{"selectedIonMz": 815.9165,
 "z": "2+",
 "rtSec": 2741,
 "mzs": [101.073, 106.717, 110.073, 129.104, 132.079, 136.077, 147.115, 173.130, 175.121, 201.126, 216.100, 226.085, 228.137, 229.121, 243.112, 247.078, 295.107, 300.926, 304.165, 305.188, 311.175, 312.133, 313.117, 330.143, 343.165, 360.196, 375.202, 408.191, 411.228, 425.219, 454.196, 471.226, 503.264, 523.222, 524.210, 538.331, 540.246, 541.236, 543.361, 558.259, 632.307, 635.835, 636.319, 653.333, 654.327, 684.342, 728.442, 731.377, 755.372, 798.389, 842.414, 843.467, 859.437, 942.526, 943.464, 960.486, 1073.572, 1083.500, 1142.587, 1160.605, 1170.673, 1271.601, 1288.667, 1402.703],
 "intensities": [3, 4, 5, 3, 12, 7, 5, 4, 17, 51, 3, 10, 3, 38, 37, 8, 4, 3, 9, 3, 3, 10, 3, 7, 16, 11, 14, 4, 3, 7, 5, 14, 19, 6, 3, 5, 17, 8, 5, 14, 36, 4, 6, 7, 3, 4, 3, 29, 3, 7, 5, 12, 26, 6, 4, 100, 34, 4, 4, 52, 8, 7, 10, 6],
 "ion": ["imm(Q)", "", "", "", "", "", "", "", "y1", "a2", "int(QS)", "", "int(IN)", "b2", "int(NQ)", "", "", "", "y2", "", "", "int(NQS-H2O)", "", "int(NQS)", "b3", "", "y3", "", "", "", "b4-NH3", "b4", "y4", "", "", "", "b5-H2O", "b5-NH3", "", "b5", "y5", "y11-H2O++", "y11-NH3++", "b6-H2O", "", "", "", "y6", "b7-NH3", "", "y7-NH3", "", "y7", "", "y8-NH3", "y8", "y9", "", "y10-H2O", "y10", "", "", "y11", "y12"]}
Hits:
1) DINQSITQVEQAER: 0.99
Modified residues: none | Formula: C66H111N21O27 | Precursor error: +13.9 ppm | Matched intensity: 78% | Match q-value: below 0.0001 | Precursor neutral mass: 1629.818 Da | Residues the ladder does not order: D1-I2

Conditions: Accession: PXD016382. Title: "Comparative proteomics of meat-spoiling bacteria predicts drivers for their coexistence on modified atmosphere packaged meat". The sample: material: bacterial cells; medium: meat simulation medium; time: exponential growth phase. Proteins were subjected to digestion with trypsin. Instrument used: Q Exactive HF-X. Fragmentation used: HCD.